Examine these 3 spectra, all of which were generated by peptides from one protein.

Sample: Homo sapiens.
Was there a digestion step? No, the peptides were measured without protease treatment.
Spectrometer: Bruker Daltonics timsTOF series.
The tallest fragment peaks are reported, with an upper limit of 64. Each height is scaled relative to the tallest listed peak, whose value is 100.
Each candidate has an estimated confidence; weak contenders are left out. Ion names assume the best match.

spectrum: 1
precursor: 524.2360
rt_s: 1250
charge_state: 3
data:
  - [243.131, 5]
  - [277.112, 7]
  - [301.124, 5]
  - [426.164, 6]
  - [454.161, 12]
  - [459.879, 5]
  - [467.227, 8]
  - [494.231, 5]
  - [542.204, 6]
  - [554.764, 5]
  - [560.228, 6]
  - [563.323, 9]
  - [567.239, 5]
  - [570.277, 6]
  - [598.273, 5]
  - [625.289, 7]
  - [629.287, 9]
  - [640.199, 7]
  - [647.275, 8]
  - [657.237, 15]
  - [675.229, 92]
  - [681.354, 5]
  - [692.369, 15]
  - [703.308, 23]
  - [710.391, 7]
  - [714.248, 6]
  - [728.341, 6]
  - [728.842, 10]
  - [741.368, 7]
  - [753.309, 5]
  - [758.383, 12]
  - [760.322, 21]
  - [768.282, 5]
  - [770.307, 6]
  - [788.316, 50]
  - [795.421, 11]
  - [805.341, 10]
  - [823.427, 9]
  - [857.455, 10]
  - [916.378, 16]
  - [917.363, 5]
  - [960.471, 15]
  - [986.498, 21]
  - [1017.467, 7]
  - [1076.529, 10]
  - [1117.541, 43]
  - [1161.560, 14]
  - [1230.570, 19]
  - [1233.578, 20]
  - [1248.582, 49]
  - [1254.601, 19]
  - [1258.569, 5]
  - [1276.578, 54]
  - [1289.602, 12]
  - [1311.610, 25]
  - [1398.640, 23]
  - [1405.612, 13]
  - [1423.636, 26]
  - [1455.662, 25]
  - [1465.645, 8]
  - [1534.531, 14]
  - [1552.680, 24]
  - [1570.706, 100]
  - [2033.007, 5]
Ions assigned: {"1570.706": "precursor", "1276.578": "b12", "1248.582": "a12", "1117.541": "y9", "1455.662": "y13", "1311.610": "y11", "1398.640": "y12", "703.308": "b13 2+", "986.498": "y8", "1254.601": "y10", "1405.612": "b13", "758.383": "y6", "454.161": "b5", "728.842": "y13 2+ isotope", "857.455": "y7", "277.112": "y2-H2O", "741.368": "y6-NH3", "570.277": "b11 2+", "426.164": "a5", "714.248": "b7", "728.341": "y13 2+", "1258.569": "b12-H2O"}
Sequences that fit:
- DGSGHMEVLRGHEF, very strong, 99%

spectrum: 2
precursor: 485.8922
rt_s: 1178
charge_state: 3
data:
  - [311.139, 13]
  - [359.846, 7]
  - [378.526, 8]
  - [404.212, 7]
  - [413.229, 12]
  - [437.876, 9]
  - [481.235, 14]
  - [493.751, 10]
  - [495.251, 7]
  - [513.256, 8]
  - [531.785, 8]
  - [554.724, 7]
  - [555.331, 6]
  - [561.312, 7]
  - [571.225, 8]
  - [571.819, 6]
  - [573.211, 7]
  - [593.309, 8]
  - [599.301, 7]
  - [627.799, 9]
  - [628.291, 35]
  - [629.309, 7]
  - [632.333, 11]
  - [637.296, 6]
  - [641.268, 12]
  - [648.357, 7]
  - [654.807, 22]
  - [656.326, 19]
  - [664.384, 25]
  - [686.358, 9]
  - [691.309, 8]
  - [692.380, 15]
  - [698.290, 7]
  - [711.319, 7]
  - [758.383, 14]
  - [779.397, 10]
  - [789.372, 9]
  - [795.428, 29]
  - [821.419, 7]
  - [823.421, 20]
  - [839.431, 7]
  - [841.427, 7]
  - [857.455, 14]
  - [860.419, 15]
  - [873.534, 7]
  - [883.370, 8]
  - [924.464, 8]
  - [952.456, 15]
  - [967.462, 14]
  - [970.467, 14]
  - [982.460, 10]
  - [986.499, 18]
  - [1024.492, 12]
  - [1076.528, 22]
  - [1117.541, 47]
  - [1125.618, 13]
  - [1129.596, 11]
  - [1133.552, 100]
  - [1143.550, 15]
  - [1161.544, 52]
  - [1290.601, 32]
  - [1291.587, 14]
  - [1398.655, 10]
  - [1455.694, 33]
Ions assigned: {"1133.552": "a11", "1161.544": "b11", "1117.541": "y9", "628.291": "y5-NH3", "1290.601": "b12", "656.326": "y11 2+", "986.499": "y8", "1143.550": "b11-H2O", "758.383": "y6", "967.462": "b9", "1291.587": "b12 isotope", "857.455": "y7", "1024.492": "b10", "1398.655": "y12", "493.751": "y8 2+", "437.876": "y11 3+", "627.799": "y10 2+", "691.309": "y12-NH3 2+", "839.431": "y7-H2O", "698.290": "b7", "637.296": "b12-NH3 2+"}
Sequences that fit:
- GSGHMEVLRGHEF, very strong, 99%

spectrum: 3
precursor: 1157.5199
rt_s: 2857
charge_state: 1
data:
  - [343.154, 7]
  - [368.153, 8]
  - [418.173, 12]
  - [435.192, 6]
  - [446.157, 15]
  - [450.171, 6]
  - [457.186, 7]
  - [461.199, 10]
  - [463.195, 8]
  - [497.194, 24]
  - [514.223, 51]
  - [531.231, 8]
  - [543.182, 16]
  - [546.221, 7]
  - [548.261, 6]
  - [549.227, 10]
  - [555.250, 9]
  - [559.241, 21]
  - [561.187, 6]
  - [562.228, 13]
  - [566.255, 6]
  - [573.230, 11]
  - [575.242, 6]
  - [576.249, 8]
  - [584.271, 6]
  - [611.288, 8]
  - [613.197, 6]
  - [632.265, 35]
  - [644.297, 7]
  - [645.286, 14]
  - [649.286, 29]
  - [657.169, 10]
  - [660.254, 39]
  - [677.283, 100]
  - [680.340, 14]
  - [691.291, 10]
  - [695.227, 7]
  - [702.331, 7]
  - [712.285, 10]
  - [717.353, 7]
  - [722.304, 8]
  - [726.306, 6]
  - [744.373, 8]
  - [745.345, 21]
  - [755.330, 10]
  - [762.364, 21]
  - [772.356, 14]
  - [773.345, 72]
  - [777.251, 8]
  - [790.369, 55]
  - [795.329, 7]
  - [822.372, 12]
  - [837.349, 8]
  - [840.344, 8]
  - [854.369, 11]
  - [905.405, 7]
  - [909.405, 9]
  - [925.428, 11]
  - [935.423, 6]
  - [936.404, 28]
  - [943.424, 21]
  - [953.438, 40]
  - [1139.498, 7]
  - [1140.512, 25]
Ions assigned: {"677.283": "b6", "773.345": "b7-NH3", "790.369": "b7", "514.223": "b5", "953.438": "b8", "660.254": "b6-NH3", "649.286": "a6", "936.404": "b8-NH3", "1140.512": "precursor-NH3", "497.194": "b5-NH3", "943.424": "y7", "762.364": "a7", "772.356": "b7-H2O", "925.428": "a8", "368.153": "y2", "463.195": "QNGY internal", "644.297": "y4", "457.186": "b4", "343.154": "b3", "1139.498": "precursor-H2O", "935.423": "b8-H2O"}
Sequences that fit:
- DVQNGYLYW, very strong, 99%

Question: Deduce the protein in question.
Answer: Prolow-density lipoprotein receptor-related protein 1 (LRP1, Q07954).